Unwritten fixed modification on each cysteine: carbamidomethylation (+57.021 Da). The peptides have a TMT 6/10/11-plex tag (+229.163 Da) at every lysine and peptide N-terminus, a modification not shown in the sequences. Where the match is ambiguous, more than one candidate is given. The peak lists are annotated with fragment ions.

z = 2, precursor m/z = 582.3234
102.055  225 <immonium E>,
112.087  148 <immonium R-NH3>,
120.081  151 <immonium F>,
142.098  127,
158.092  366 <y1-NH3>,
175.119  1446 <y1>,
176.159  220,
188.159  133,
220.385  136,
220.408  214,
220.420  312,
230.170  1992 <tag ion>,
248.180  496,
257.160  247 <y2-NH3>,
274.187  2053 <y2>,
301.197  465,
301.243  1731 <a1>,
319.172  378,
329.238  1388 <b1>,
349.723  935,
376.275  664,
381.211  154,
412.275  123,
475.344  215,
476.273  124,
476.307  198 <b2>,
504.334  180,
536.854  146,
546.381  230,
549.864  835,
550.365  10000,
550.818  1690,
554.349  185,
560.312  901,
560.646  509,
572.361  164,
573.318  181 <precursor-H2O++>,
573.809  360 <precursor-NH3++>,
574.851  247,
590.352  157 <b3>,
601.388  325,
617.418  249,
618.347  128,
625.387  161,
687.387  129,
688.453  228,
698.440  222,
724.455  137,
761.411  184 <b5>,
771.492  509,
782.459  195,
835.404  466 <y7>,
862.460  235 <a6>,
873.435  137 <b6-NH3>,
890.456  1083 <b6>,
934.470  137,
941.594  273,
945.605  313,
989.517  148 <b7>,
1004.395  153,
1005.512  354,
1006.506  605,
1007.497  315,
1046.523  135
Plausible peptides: {"VFNNGEVR": "99%"}
Chemical formula: C48[13C]4H83N14[15N]O15 | Monoisotopic mass: 1162.6298 Da | Mass error: +2.1 ppm | Intensity explained: 35% | Backbone bonds with an ion: 6 of 7 | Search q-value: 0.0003 | Source protein: 6-phosphofructokinase (DQK91_11620, A0A6P1ZFA1) | Residues: 45-52 | Stretches of unproven order: N4-G5

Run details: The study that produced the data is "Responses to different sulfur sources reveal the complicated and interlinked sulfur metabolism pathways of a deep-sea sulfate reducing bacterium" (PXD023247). The specimen is from Oceanidesulfovibrio marinus. Recorded for this sample: run type: fraction series; strain: CS1; material: cells. Proteolysis was carried out with trypsin. Setup: Q Exactive Plus, HCD.